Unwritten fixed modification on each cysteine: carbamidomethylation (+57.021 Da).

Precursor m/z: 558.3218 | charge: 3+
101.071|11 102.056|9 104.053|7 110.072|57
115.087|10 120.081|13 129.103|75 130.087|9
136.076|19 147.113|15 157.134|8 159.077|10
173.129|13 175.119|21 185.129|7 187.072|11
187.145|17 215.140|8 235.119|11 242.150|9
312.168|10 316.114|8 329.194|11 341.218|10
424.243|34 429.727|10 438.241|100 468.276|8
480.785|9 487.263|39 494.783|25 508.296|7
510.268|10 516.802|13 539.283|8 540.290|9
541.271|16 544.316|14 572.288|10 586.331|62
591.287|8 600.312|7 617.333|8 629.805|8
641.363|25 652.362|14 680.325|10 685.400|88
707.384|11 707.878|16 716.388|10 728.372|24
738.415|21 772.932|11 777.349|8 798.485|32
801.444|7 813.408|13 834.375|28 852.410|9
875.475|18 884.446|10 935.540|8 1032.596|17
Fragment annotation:
m/z 175.119: y1
m/z 329.194: y3
m/z 487.263: y5
m/z 586.331: y6
m/z 685.400: y7
m/z 798.485: y8
m/z 935.540: y9
m/z 468.276: y9^2
m/z 1032.596: y10
m/z 516.802: y10^2
m/z 652.362: y13^2
m/z 716.388: y14^2
m/z 772.932: y15^2
m/z 641.363: b6
m/z 738.415: b7
m/z 875.475: b8
m/z 438.241: b8^2
m/z 494.783: b9^2
m/z 544.316: b10^2
m/z 312.168: y3-NH3
m/z 707.384: y14-H2O^2
m/z 707.878: y14-NH3^2
m/z 429.727: b8-NH3^2
m/z 159.077: internal-GT
m/z 235.119: internal-PH
m/z 242.150: internal-LQ
m/z 101.071: imm Q
m/z 102.056: imm E
m/z 110.072: imm H
Top hit: KLQAEAPHIVVGTPGR
Conf.: 0.99
Other possibilities: nothing close
Theoretical neutral mass: 1671.9420 Da; Matched intensity: 59%; Bonds covered: 11 of 15; Source protein: Eukaryotic initiation factor 4A-II (EIF4A2, Q14240); Protein positions: 147-162; Taxon: Homo sapiens; Neutral mass: 1671.944 Da

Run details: Sample origin: Homo sapiens. Acquired with HCD fragmentation.